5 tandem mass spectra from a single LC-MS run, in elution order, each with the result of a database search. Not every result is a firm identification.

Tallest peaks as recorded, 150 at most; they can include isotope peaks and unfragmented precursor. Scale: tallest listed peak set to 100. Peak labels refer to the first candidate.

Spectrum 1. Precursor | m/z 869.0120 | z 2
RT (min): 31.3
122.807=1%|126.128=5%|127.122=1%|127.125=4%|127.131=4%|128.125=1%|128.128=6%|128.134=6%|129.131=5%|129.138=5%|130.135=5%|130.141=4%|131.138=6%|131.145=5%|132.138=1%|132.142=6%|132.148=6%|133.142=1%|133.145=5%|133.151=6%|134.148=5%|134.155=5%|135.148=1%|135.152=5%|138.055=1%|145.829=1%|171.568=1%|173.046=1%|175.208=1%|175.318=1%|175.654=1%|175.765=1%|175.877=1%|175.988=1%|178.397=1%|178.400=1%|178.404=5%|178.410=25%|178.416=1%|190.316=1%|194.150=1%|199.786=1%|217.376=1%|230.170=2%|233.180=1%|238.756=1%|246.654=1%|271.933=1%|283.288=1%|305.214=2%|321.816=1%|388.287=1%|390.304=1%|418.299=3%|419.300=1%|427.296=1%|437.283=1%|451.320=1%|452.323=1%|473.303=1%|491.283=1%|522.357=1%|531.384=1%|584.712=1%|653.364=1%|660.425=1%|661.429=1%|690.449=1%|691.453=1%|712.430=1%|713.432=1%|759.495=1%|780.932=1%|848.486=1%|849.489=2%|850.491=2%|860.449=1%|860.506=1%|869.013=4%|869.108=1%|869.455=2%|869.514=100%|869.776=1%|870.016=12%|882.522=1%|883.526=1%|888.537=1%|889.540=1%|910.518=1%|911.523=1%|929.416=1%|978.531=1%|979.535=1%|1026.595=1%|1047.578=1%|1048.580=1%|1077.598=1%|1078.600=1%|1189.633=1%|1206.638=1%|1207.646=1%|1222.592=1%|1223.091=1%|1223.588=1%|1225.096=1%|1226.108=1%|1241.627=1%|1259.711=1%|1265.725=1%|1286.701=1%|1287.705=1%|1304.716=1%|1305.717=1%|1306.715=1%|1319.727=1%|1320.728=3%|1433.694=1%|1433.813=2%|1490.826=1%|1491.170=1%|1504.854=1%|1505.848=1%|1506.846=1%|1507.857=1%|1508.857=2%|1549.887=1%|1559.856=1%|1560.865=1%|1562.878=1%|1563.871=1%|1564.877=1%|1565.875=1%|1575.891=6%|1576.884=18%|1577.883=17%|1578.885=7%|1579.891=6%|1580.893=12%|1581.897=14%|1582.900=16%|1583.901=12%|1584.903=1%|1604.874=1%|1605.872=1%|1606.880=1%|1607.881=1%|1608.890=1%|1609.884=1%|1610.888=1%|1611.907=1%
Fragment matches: y1 +K(+304.21) 451.320, y2 +A 522.357, y4 +PA 690.449, y6 +E(+21.98)H 978.531, y7 +V 1077.598, y8 +E 1206.638, y9 +L 1319.727, b1 +(+304.21)-L 418.299, b2 +L 531.384, b3 +E 660.425, b4 +V 759.495, b5 +E(+21.98) 910.518, b6 +H 1047.578, b9 +PAA 1286.701, a1 390.304, a5 882.522, parent-NH3(2+) 860.506, parent(2+) 869.013, whole tag 305.214, tag reporter 126.128, tag reporter 127.122, tag reporter 127.125, tag reporter 127.131, tag reporter 128.125, tag reporter 128.128, tag reporter 128.134, tag reporter 129.131, tag reporter 129.138, tag reporter 130.135, tag reporter 130.141, tag reporter 131.138, tag reporter 131.145, tag reporter 132.138, tag reporter 132.142, tag reporter 132.148, tag reporter 133.142, tag reporter 133.145, tag reporter 133.151, tag reporter 134.148, tag reporter 134.155, tag reporter 135.148, tag reporter 135.152, b1+i 419.300, y1+i 452.323, b3+i 661.429, y4+i 691.453, a5+i 883.526, y6+i 979.535, y8+i 1207.646, b9+i 1287.705
First choice: (+304.21)-LLEVEHPAAK(+304.21) with a sodium ion in place of a proton (+21.982 Da); the site is not settled [0.40]

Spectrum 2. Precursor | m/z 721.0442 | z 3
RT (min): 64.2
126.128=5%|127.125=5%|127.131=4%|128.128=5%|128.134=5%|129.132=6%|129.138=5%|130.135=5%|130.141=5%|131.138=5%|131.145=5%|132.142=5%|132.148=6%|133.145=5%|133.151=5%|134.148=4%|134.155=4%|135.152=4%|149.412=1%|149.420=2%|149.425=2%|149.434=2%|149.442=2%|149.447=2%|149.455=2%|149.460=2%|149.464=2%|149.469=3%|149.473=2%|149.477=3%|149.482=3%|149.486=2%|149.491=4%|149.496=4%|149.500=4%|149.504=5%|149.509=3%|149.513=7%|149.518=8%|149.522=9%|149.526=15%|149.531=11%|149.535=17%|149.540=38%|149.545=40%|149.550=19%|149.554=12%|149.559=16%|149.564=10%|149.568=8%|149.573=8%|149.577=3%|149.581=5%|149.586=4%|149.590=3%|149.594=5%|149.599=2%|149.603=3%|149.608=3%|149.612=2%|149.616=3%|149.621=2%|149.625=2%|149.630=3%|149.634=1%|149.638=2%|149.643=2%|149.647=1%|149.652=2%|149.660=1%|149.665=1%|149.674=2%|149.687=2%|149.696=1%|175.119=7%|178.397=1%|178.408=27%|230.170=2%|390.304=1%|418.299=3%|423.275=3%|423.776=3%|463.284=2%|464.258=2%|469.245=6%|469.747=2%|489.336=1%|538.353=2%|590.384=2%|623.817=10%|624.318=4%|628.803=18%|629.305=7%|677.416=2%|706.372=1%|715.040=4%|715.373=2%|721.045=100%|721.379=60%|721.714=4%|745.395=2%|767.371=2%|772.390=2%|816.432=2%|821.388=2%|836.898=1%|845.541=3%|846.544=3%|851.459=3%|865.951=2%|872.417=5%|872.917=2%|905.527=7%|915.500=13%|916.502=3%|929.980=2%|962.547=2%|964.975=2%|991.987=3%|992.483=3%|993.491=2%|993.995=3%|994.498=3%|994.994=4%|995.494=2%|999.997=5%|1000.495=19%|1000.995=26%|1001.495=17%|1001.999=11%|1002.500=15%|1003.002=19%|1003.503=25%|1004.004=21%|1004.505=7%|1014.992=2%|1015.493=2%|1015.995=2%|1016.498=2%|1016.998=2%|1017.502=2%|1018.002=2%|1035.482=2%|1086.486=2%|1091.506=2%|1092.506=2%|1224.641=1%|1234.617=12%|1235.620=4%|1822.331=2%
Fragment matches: y1 +R 175.119, y6 745.395, y7 +A 816.432, y8 +V 915.500, y11(2+) +GFD(+21.98) 628.803, y15(2+) 836.898, y16(2+) +A 872.417, b1 +(+304.21)-I 418.299, b2 +A 489.336, b3 +T 590.384, b4 +S 677.416, b6 +LD 905.527, b7 +G 962.547, y9-NH3 1035.482, a1 390.304, parent-H2O(3+) 715.040, parent(3+) 721.045, tag reporter 126.128, tag reporter 127.125, tag reporter 127.131, tag reporter 128.128, tag reporter 128.134, tag reporter 129.132, tag reporter 129.138, tag reporter 130.135, tag reporter 130.141, tag reporter 131.138, tag reporter 131.145, tag reporter 132.142, tag reporter 132.148, tag reporter 133.145, tag reporter 133.151, tag reporter 134.148, tag reporter 134.155, tag reporter 135.152, y11(2+)+i 629.305, parent-H2O(3+)+i 715.373, parent(3+)+i 721.379, parent(3+)+2i 721.714, y16(2+)+i 872.917, y8+i 916.502
First choice: (+304.21)-IATSLDGFDVASVQQQR with a sodium ion in place of a proton (+21.982 Da) (unlocalised) [0.40]

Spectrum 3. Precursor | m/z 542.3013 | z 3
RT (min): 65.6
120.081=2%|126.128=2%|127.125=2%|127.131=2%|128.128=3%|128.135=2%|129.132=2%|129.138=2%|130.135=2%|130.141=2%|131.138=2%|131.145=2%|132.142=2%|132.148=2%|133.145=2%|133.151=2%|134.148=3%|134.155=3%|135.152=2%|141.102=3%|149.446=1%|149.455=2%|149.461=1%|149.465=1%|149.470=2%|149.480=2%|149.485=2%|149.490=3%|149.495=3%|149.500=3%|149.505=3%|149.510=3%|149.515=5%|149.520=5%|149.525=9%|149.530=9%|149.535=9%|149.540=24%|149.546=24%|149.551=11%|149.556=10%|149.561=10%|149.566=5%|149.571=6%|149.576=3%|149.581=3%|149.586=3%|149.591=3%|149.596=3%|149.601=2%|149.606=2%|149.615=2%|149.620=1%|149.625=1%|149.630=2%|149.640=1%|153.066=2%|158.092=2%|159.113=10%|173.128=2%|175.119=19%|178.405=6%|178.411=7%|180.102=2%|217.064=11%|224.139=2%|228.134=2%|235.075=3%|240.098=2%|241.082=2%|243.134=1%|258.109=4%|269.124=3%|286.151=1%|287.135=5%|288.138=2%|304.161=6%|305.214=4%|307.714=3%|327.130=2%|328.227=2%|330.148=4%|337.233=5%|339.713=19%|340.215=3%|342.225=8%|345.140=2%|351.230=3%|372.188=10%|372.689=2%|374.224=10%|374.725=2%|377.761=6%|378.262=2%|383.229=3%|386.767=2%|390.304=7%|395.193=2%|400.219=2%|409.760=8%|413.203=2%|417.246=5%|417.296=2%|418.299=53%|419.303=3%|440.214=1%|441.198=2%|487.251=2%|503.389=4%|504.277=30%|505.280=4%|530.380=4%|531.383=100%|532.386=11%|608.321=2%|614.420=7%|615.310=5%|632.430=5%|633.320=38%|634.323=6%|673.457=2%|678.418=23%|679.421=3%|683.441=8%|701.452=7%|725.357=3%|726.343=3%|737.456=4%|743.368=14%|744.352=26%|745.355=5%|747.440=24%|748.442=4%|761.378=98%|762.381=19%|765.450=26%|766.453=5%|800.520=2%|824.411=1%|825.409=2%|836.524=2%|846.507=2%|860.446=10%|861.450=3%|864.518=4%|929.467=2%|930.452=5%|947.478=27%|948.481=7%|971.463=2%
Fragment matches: y1 +R 175.119, y2 +E 304.161, y3 +L 417.246, y4 +S 504.277, y5 +E 633.320, y6 +Q 761.378, y7 +V 860.446, y8 +S 947.478, b1 +(+304.21)-L 418.299, b2 +L 531.383, b3 +M(+15.99) 678.418, b4 +S 765.450, b5 +V 864.518, y1-NH3 158.092, y2-H2O 286.151, y2-NH3 287.135, y3-NH3 400.219, y4-NH3 487.251, y5-H2O 615.310, y6-H2O 743.368, y6-NH3 744.352, y6-H2O(2+) 372.188, y8-H2O 929.467, y8-NH3 930.452, b3-CH4SO 614.420, b4-CH4SO 701.452, b4-H2O 747.440, b5-CH4SO 800.520, b5-H2O 846.507, a1 390.304, a2 503.389, a4 737.456, a5 836.524, internal M(+15.99)S-H2O 217.064, internal VQ 228.134, internal M(+15.99)S 235.075, internal QE-H2O 240.098, internal LE 243.134, internal QE 258.109, internal QES-H2O 327.130, internal QES 345.140, whole tag 305.214, tag reporter 126.128, tag reporter 127.125, tag reporter 127.131, tag reporter 128.128, tag reporter 128.135, tag reporter 129.132, tag reporter 129.138, tag reporter 130.135, tag reporter 130.141, tag reporter 131.138, tag reporter 131.145, tag reporter 132.142, tag reporter 132.148, tag reporter 133.145, tag reporter 133.151, tag reporter 134.148, tag reporter 134.155, tag reporter 135.152, y2-NH3+i 288.138, y6-H2O(2+)+i 372.689, b1+i 419.303, y4+i 505.280, b2+i 532.386, y5+i 634.323, b3+i 679.421, y6-NH3+i 745.355, b4-H2O+i 748.442, y6+i 762.381, b4+i 766.453, y7+i 861.450, y8+i 948.481
First choice: (+304.21)-LLM(+15.99)SVQESLER [0.99]
Explained intensity: 68% | Bonds covered: 10 of 10 | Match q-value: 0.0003 | Species: Homo sapiens | Specificity: one end was not made by the enzyme

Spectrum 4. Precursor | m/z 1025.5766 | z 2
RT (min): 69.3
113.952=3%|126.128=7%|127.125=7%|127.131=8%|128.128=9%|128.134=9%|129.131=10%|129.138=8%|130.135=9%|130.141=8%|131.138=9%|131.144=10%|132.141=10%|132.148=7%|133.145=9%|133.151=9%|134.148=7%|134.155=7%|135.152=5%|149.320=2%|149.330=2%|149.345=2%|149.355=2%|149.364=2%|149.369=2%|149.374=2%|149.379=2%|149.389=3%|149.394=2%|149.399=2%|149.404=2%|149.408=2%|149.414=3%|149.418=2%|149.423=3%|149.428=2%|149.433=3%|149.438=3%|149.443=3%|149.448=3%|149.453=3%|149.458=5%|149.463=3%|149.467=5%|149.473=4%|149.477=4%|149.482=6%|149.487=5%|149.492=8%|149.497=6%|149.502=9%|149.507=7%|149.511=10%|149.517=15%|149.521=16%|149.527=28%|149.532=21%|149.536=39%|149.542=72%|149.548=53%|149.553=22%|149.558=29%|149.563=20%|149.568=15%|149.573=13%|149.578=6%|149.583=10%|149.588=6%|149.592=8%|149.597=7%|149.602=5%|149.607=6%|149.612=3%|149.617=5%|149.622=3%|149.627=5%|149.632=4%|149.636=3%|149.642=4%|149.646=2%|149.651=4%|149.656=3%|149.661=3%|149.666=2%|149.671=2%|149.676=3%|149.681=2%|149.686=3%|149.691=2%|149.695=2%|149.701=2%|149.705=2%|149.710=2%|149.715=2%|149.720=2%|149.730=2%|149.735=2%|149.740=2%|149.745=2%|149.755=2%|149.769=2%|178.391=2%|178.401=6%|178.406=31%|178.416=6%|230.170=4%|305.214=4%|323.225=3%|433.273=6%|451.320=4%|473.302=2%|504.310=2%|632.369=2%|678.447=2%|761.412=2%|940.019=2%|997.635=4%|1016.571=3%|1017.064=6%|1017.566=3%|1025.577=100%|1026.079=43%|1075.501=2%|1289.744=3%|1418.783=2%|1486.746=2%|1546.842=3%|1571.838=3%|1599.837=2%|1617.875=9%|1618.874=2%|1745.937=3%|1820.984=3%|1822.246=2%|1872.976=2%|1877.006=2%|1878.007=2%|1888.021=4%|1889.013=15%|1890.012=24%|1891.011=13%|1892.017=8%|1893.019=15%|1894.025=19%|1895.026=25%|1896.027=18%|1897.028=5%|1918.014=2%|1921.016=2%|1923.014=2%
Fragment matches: none made
First choice: no peptide assigned

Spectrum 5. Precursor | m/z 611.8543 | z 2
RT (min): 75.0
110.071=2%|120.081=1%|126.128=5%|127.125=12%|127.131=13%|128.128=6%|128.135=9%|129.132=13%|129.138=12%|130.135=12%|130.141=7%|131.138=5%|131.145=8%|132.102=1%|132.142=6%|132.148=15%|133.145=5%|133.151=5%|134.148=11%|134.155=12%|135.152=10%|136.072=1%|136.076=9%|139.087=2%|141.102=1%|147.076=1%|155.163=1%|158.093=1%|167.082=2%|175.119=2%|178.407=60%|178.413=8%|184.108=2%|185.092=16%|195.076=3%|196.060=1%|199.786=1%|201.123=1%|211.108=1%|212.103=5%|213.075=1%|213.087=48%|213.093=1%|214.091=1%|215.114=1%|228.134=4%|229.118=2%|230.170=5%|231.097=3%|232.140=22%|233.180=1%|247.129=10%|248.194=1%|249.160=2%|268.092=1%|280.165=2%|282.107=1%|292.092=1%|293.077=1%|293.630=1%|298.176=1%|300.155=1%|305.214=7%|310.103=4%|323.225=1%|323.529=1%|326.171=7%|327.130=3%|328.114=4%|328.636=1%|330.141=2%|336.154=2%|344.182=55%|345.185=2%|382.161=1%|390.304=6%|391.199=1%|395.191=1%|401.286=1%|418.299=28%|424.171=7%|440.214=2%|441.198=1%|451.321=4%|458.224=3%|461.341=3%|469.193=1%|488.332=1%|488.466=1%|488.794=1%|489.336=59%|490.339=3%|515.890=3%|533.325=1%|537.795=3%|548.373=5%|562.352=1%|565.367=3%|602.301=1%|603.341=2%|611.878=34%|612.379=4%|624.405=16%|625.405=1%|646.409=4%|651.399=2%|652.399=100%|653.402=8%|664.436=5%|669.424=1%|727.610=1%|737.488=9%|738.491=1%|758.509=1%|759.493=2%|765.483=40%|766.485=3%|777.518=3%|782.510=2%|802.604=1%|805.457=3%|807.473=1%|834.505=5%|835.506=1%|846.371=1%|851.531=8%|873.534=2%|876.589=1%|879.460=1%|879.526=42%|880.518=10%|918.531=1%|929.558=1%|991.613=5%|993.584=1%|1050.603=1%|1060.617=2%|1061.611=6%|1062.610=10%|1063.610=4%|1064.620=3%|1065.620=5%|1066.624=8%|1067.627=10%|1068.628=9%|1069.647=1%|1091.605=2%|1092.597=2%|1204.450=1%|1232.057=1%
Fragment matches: y2 +DL 247.129, y3 +P 344.182, y4 +N 458.224, b1 +(+304.21)-L 418.299, b2 +A 489.336, b3 +Y 652.399, b4 +I 765.483, b5 +N 879.526, b7 +PD 1091.605, y2-H2O 229.118, y3-H2O 326.171, y4-H2O 440.214, y4-NH3 441.198, a1 390.304, a2 461.341, a3 624.405, a4 737.488, a5 851.531, a7 1063.610, parent-NH3(2+) 603.341, internal NP-CO 184.108, internal PD-CO 185.092, internal NP 212.103, internal PD 213.087, internal IN 228.134, internal NPD 327.130, internal YIN 391.199, immonium Y 136.076, whole tag 305.214, tag reporter 126.128, tag reporter 127.125, tag reporter 127.131, tag reporter 128.128, tag reporter 128.135, tag reporter 129.132, tag reporter 129.138, tag reporter 130.135, tag reporter 130.141, tag reporter 131.138, tag reporter 131.145, tag reporter 132.142, tag reporter 132.148, tag reporter 133.145, tag reporter 133.151, tag reporter 134.148, tag reporter 134.155, tag reporter 135.152, internal PD+i 214.091, y3+i 345.185, b2+i 490.339, a3+i 625.405, b3+i 653.402, a4+i 738.491, b4+i 766.485, a7+i 1064.620
First choice: (+304.21)-LAYINPDL [0.99]
Explained intensity: 67% | Bonds covered: 7 of 7 | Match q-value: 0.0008 | Species: Homo sapiens | Specificity: one end was not made by the enzyme

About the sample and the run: The sample analysed here came from Homo sapiens. Sample details: strain: HCT116; material: cell lysate; extract: soluble fraction after 48-58 °C heat gradient; multiplexed treatments: water control, O-acetyl-ADP-ribose, ADP-ribose, nicotinamide, NAD, AMP (1 mM each). Digestion: trypsin. Fragmentation was carried out by HCD, with Orbitrap Fusion Lumos as the instrument.